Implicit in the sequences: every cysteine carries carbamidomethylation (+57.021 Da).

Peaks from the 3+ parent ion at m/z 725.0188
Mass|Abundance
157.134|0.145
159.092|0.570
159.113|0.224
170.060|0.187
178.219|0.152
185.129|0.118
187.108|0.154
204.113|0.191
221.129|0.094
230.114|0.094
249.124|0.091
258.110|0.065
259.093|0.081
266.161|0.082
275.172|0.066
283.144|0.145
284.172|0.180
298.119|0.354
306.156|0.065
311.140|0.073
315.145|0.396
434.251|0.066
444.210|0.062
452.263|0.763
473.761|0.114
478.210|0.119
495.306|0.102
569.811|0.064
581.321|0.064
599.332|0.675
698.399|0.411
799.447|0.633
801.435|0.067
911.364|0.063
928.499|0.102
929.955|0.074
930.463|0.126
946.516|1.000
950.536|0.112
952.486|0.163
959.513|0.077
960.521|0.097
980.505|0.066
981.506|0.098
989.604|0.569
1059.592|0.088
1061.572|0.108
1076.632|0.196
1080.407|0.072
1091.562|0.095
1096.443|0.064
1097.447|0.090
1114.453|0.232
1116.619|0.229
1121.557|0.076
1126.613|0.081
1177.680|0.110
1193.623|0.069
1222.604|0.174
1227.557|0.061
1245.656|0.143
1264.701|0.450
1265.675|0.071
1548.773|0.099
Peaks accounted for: 159.092 (Imm-W) | 221.129 (internal FT-CO) | 249.124 (internal FT) | 259.093 (internal EE) | 266.161 (y2-H2O) | 283.144 (internal YF-CO) | 284.172 (y2) | 298.119 (b2-NH3) | 306.156 (internal PAH) | 311.140 (internal YF) | 315.145 (b2) | 434.251 (y4-H2O) | 452.263 (y4) | 473.761 (y8²⁺) | 478.210 (b3) | 599.332 (y5) | 698.399 (y6) | 799.447 (y7) | 911.364 (b7-NH3) | 928.499 (y8-H2O) | 929.955 (y16²⁺) | 930.463 (y16²⁺ 13C) | 946.516 (y8) | 1059.592 (y9) | 1096.443 (b9-H2O) | 1114.453 (b9) | 1116.619 (y10) | 1245.656 (y11) | 1548.773 (y14)
Call: WQYFSSEEGIFTVFPAHK
Chance of being right: 0.99
Formula: C105H141N23O28 | Theoretical neutral mass: 2172.0316 Da | Mass error: +1.3 ppm | Bonds covered: 12 of 17 | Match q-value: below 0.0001 | Source protein: VWFA and cache domain-containing protein 1 (CACHD1, Q5VU97) | Location: 186-203 | Order taken from the database: W1-Q2, S5-E7, P15-A16, H17-K18

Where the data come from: The sample was sourced from Homo sapiens. The sample: strain: HEK-293T; material: cells; genotype: Flag empty vector; treatment: anti-Flag immunoprecipitation; time: 48 h after transfection; extract: Flag M2-agarose pull-down, SDS-PAGE. Peptides were produced with trypsin as the protease. Mass spectrometer: Orbitrap Fusion Lumos. Fragmentation method: HCD.